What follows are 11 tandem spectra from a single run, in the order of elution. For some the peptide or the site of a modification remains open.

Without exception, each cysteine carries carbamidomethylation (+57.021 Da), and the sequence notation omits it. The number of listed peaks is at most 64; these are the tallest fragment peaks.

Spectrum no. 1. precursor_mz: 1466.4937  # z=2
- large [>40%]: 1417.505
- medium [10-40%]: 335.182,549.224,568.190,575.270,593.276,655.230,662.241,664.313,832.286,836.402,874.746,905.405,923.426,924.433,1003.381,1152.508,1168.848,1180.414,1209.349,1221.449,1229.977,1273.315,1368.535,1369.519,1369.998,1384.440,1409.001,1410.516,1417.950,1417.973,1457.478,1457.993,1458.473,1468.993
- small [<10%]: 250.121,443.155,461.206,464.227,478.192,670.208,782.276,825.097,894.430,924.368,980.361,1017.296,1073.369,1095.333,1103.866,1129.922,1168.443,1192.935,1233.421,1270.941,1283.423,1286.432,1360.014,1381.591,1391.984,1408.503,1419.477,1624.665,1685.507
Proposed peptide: NYAES[+79.9663]DHS[+79.9663]EDEDNDNNSATAEESTK (good)
Ion assignments:
464.227,y4
593.276,y5
664.313,y6
836.402,y8
923.426,y9
1624.665,y15
478.192,b4
575.270,y5-H2O
905.405,y9-H2O
1283.423,y22-H2O++
662.241,b6-H3PO4
1095.333,b9-H3PO4
1384.440,b24-H2O++
250.121,a2
1417.505,parent-H3PO4++
1457.478,parent-H2O++
1457.993,parent-NH3++
924.433,y9 M+1

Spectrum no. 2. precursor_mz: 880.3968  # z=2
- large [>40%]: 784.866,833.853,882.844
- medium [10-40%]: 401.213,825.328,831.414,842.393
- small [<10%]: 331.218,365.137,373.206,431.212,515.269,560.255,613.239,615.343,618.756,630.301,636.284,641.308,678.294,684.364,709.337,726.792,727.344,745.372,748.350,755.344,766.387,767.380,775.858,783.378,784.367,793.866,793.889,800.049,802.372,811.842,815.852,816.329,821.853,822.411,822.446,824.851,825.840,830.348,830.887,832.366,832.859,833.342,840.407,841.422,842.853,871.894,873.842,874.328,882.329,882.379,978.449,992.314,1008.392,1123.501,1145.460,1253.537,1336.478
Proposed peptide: ATASGKVS[+79.9663]PDHLDPER (good)
Ion assignments:
401.213,y3
766.387,y6
1145.460,y9
615.343,b7
678.294,y11-NH3++
745.372,y14-H3PO4++
684.364,b8-H3PO4
831.414,parent-H3PO4++
871.894,parent-NH3++

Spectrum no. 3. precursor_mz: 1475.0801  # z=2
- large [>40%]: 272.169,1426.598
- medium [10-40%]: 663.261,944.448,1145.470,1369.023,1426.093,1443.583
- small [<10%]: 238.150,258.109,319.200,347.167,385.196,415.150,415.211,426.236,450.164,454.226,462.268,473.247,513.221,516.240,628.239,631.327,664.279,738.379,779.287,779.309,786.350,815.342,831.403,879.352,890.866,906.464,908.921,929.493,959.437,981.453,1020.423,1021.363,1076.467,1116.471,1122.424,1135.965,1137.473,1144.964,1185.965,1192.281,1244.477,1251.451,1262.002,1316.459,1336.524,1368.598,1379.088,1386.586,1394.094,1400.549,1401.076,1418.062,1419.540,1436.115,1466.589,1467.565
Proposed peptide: LTSCTPGLEDEKEAS[+79.9663]ENETDM[+15.9949]EDPR (good)
Ion assignments:
272.169,y2
516.240,y4
663.261,y5
879.352,y7
1122.424,y9
1251.451,y10
1244.477,y21++
959.437,b9
815.342,y7-CH4SO
1144.964,y20-H3PO4++
1426.093,parent-H3PO4++
450.164,TSCT internal
1426.598,parent-H3PO4++ M+1

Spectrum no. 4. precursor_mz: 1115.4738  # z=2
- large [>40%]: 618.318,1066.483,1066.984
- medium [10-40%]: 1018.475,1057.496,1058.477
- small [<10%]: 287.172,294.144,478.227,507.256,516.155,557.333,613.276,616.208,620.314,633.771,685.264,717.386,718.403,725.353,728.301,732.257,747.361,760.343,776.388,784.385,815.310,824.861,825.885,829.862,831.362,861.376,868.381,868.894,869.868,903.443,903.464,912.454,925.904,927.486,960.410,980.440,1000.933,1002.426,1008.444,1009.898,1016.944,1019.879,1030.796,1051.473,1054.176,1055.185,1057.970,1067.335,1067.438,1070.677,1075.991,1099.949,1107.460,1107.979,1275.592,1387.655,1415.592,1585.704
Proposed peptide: VLS[+79.9663]DSEDEEKDADVPGTSTR (good)
Ion assignments:
618.318,y6
717.386,y7
903.443,y9
1018.475,y10
760.343,y14++
824.861,y15++
868.381,y16++
960.410,y18-H3PO4++
1016.944,y19-H3PO4++
613.276,b6-H3PO4
728.301,b7-H3PO4
1066.483,parent-H3PO4++
1066.984,parent-H3PO4++ M+1

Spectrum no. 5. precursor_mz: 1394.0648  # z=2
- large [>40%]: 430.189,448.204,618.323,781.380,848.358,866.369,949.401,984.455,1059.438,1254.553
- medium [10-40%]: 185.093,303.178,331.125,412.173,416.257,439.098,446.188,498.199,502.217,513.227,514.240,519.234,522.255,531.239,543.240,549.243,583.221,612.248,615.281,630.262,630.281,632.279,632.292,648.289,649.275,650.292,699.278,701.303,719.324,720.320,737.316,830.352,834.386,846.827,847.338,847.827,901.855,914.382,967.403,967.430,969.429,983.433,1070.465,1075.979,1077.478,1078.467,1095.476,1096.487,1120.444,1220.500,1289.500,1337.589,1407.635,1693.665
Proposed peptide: SSSSVTTSETQPCT[+79.9663]PSSSDYSDLQR (firm)
Ion assignments:
303.178,y2
416.257,y3
618.323,y5
781.380,y6
983.433,y8
1070.465,y9
1254.553,y11
846.827,y14++
448.204,b5
549.243,b6
650.292,b7
737.316,b8
866.369,b9
967.430,b10
1095.476,b11
1337.589,y12-H3PO4
901.855,y15-H2O++
331.125,b4-H2O
430.189,b5-H2O
531.239,b6-H2O
632.292,b7-H2O
719.324,b8-H2O
848.358,b9-H2O
949.401,b10-H2O
1077.478,b11-H2O
1078.467,b11-NH3
185.093,PS internal
446.188,SETQ internal
1096.487,b11 M+1

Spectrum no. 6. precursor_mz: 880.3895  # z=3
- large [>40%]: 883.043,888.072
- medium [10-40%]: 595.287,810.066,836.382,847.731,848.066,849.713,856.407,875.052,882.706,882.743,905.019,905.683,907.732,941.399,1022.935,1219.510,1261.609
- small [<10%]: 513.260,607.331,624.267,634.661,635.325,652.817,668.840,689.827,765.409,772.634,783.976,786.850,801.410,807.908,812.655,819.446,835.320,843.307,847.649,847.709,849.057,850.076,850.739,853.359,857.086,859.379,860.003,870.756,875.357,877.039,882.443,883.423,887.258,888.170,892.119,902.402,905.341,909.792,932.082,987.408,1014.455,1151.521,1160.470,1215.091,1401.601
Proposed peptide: RGESEEPSS[+79.9663]PQSLCHLVAPGHER (speculative) or RGESEEPS[+79.9663]SPQSLCHLVAPGHER (speculative) or RGESEEPSSPQS[+79.9663]LCHLVAPGHER (speculative) or RGES[+79.9663]EEPSSPQSLCHLVAPGHER (speculative)
Ion assignments (top candidate):
595.287,y5
765.409,y7
987.408,b17++
1022.935,b18++
941.399,b9-H3PO4
847.731,parent-H3PO4+++
848.066,parent-H3PO4+++ M+1

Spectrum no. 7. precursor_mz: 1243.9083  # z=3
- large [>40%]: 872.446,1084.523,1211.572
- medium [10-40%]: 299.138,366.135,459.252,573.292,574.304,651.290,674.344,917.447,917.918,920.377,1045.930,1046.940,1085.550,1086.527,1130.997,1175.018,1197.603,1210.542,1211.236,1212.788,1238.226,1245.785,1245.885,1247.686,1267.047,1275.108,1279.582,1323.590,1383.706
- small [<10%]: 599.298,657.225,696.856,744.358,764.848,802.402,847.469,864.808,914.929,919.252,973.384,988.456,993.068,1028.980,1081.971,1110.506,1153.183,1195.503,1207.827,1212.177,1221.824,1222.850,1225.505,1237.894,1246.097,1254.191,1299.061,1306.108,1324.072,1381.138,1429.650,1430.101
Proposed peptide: KY[+79.9663]TLENKEEGSLSDTEADAVSGQLPDPTTNPSAGK (tentative) or KYTLENKEEGSLS[+79.9663]DTEADAVSGQLPDPTTNPSAGK (speculative)
Ion assignments (top candidate):
459.252,y5
573.292,y6
674.344,y7
872.446,y9
1084.523,y11
1197.603,y12
599.298,y12++
1045.930,b18++
1130.997,b20++
1267.047,b23++
1323.590,b24++
1429.650,b26++
1211.236,parent-H3PO4+++
1237.894,parent-H2O+++
1238.226,parent-NH3+++

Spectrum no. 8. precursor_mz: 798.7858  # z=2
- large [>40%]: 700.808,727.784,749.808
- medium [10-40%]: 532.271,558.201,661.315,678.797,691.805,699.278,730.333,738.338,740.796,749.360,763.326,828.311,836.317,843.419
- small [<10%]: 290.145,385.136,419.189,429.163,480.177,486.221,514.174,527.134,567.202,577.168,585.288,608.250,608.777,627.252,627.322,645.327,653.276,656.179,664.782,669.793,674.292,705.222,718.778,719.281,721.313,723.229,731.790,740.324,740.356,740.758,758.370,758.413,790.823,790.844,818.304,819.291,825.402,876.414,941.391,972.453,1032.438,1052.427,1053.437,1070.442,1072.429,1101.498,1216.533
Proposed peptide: TT[+79.9663]DEELS[+79.9663]ELEDR (fair) or T[+79.9663]TDEELS[+79.9663]ELEDR (speculative)
Ion assignments (top candidate):
290.145,y2
419.189,y3
532.271,y4
661.315,y5
828.311,y6
941.391,y7
1070.442,y8
527.134,b4
656.179,b5
730.333,y6-H3PO4
843.419,y7-H3PO4
972.453,y8-H3PO4
1052.427,y8-H2O
1101.498,y9-H3PO4
1216.533,y10-H3PO4
608.777,y10-H3PO4++
699.278,y11-H3PO4++
429.163,b4-H3PO4
558.201,b5-H3PO4
749.808,parent-H3PO4++
1053.437,y8-H2O M+1

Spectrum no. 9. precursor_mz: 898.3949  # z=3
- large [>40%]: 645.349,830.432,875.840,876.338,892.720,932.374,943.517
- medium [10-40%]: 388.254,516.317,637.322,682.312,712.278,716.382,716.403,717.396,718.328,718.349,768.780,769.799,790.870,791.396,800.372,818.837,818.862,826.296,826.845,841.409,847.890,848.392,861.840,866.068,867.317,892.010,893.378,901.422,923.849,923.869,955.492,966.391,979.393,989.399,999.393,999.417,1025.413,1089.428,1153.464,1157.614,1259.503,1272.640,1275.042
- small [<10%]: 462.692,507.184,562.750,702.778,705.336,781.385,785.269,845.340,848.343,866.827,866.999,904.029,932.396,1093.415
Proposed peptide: S[+79.9663]SKSAEDLTDGSYDDVLNAEQLQK (tentative) or SSKS[+79.9663]AEDLTDGSYDDVLNAEQLQK (speculative) or SS[+79.9663]KSAEDLTDGSYDDVLNAEQLQK (speculative)
Ion assignments (top candidate):
388.254,y3
516.317,y4
645.349,y5
716.403,y6
830.432,y7
943.517,y8
1157.614,y10
1272.640,y11
718.349,y12++
847.890,y15++
785.269,b7
999.393,b9
768.780,b14++
826.296,b15++
875.840,b16++
932.374,b17++
989.399,b18++
1089.428,b20++
1153.464,b21++
781.385,y14-H2O++
800.372,b8-H3PO4
901.422,b9-H3PO4
826.845,b16-H3PO4++
866.827,b16-H2O++
867.317,b16-NH3++
923.869,b17-NH3++
892.720,parent-NH3+++
848.392,y15++ M+1
876.338,b16++ M+1

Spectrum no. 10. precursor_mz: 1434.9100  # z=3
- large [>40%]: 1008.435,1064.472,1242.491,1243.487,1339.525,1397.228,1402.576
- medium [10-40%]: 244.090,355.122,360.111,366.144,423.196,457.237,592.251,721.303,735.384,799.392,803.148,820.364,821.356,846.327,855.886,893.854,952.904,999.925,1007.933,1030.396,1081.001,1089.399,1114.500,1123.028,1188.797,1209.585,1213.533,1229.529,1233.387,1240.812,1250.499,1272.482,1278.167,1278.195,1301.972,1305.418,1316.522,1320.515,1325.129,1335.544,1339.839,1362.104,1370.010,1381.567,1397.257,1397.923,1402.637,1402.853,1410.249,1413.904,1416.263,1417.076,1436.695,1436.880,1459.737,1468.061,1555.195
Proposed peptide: [+42.0106]-AGEGDQQDAAHNM[+15.9949]GNHLPLLPAES[+79.9663]EEEDEMEVEDQDSK (tentative)
Ion assignments:
592.251,y5
721.303,y6
820.364,y7
1397.228,y37+++
846.327,b16++
1007.933,b19++
1064.472,b20++
893.854,b17-H2O++
1417.076,b26-NH3++

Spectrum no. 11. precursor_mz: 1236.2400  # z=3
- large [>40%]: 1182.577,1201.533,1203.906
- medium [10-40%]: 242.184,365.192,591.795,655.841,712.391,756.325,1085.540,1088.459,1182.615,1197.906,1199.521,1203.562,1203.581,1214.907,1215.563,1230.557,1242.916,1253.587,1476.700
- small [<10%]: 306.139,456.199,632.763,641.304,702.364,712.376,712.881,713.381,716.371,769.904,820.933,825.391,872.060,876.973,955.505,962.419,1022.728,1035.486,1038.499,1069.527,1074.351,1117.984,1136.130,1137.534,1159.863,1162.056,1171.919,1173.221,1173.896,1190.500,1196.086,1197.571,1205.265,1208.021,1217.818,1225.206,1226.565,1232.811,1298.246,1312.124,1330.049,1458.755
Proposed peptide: HNLFEDNM[+15.9949]ALPSES[+79.9663]VSSLTDLKPPTGSNQASPAR (speculative) or HNLFEDNM[+15.9949]ALPS[+79.9663]ESVSSLTDLKPPTGSNQASPAR (speculative) or HNLFEDNM[+15.9949]ALPSESVSS[+79.9663]LTDLKPPTGSNQASPAR (speculative) or HNLFEDNM[+15.9949]ALPSESVS[+79.9663]SLTDLKPPTGSNQASPAR (speculative)
Ion assignments (top candidate):
1085.540,y11
1182.577,y12
591.795,y12++
655.841,y13++
712.391,y14++
769.904,y15++
876.973,y17++
1253.587,y24++
365.192,b3
641.304,b5
756.325,b6
1088.459,b9
1201.533,b10
1196.086,y23-H2O++
1137.534,b10-CH4SO
1190.500,b21-NH3++
1203.581,parent-H3PO4+++
1214.907,parent-CH4SO+++
1230.557,parent-NH3+++

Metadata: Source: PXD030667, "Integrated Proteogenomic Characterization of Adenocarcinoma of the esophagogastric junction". Organism of origin: Homo sapiens. Proteins were digested with trypsin. Instrument | autoflex.